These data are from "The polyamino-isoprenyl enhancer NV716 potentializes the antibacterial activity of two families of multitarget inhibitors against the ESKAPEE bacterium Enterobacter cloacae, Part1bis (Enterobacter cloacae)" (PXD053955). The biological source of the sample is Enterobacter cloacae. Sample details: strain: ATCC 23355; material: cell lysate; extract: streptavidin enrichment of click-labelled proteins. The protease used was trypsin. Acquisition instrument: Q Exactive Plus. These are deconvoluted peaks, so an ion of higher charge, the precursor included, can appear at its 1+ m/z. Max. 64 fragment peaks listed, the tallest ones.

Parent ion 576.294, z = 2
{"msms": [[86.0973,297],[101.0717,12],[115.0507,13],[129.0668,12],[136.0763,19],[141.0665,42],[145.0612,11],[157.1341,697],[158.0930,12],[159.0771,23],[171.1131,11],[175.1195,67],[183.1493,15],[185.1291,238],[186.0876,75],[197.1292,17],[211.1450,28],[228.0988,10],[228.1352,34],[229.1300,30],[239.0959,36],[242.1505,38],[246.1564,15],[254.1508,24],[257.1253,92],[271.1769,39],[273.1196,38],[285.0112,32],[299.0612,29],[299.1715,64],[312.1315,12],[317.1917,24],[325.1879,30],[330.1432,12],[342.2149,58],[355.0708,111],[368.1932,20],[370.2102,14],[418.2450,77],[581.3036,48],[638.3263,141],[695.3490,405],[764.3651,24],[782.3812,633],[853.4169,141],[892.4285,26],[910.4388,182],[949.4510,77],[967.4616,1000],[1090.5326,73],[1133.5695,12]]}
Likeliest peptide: ALGGASGGYTAAR 99%
PTMs: none | Monoisotopic mass: 1150.5731 Da | Backbone bonds with an ion: 11 of 12 | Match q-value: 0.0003
Interpreted peaks: 967.46: y11, 157.13: a2, 782.38: y8, 695.35: y7, 86.10: immonium L/I, 185.13: b2, 910.44: y10, 853.42: y9, 638.33: y6, 418.25: y4, 949.45: y11-H2O, 186.09: internal GGA, 175.12: y1, 299.17: b4, 342.21: a5, 581.30: y5, 141.07: internal AS-H2O, 271.18: a4, 242.15: b3, 273.12: internal GGAS, 228.14: internal LGG, 229.13: y2-NH3, 892.43: y10-H2O, 317.19: y3, 764.37: y8-H2O, 159.08: internal AS, 136.08: immonium Y, 246.16: y2, 370.21: b5, 115.05: internal GG, 129.07: internal GA, 101.07: internal GA-CO, 158.09: y1-NH3, 171.11: internal LG, 145.06: internal SG